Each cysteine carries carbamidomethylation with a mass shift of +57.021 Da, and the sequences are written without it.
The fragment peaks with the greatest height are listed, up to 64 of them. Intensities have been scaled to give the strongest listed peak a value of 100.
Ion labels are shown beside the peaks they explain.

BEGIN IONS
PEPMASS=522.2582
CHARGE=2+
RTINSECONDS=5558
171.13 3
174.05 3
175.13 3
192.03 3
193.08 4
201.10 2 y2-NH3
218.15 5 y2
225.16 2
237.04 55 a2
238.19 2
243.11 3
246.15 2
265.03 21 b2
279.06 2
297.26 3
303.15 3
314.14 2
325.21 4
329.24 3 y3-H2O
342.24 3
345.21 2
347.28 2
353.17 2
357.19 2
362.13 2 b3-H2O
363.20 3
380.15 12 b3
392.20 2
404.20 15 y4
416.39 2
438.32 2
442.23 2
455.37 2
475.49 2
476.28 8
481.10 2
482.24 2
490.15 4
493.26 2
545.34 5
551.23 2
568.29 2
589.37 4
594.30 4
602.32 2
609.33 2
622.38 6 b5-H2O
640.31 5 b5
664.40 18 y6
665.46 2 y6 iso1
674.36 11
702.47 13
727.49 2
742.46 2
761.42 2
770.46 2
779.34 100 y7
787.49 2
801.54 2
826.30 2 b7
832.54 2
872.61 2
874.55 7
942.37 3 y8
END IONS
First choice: TYDFIGEAK
Match probability: 90%
Other possibilities: TYDIFGEAK (confidence 5%)
These differ by one swap of neighbours.
Modified residues: none | Mass error: +4.5 ppm | Intensity explained: 63% | Bonds covered: 5 of 8 | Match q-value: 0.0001 | Measured neutral mass: 1042.502 Da

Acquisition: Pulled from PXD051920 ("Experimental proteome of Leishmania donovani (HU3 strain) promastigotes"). Material from Leishmania donovani was analysed. Deep proteome profiling of Leishmania donovani HU3 promastigotes used for proteogenomic re-annotation of the genome, including new protein-coding genes, N-terminal extensions and post-translational modifications. A single cultured sample was digested by different procedures (S-Trap or in-gel, trypsin or chymotrypsin) and analysed by LC-MS/MS; there are no experimental groups. Sample conditions: strain: HU3; material: promastigote cells; time: mid-logarithmic growth phase; medium: RPMI with 10% fetal bovine serum and hemin. For digestion, trypsin was used. Instrument | LTQ Orbitrap Velos. Low-resolution MS/MS; allow 0.5 m/z on fragment masses.